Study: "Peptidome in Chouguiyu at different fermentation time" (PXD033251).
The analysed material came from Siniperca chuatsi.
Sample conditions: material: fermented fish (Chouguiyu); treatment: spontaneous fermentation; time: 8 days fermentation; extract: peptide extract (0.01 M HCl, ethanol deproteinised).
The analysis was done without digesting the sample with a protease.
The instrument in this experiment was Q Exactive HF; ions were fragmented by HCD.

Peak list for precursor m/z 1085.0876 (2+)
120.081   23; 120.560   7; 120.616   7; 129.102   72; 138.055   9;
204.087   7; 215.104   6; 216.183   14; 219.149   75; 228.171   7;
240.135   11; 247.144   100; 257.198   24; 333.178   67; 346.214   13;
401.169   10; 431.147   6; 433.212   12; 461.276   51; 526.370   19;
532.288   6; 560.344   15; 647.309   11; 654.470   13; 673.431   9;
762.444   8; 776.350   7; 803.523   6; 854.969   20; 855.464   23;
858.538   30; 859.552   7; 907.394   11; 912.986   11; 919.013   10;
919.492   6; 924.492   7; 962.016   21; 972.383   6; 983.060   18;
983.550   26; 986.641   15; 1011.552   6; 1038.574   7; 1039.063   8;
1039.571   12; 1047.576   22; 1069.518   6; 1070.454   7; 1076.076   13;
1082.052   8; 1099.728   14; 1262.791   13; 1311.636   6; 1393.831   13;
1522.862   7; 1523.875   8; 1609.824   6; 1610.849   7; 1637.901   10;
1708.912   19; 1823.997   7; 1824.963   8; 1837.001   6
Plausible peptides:
1. FVVDADEMYLKGKLVKKEG (99%)
Molecular formula: C99H161N23O29S; Precursor error: +2.5 ppm; Backbone bonds with an ion: 16 of 18; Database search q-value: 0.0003; Observed mass: 2168.161 Da
Peak identities:
immonium F	120.081
int(VD)	215.104
a2	219.149
int(VK)	228.171
b2	247.144
int(KK)	257.198
y3	333.178
b3	346.214
int(VDAD)	401.169
int(DADE)	431.147
y4	461.276
b5	532.288
y5	560.344
b6	647.309
y6	673.431
b7	776.350
b15++	854.969
b15++ 13C	855.464
y8	858.538
b8	907.394
b16++	919.013
y17++	962.016
b17++	983.060
y9	986.641
y18++	1011.552
b18-H2O++	1038.574
b18-NH3++	1039.063
b18-NH3++ 13C	1039.571
b18++	1047.576
b9	1070.454
prec-H2O++	1076.076
y10	1099.728
y11	1262.791
b11	1311.636
y12	1393.831
y13	1522.862
y13 13C	1523.875
b14	1609.824
y14	1637.901
b15	1708.912
y16	1823.997
b16	1837.001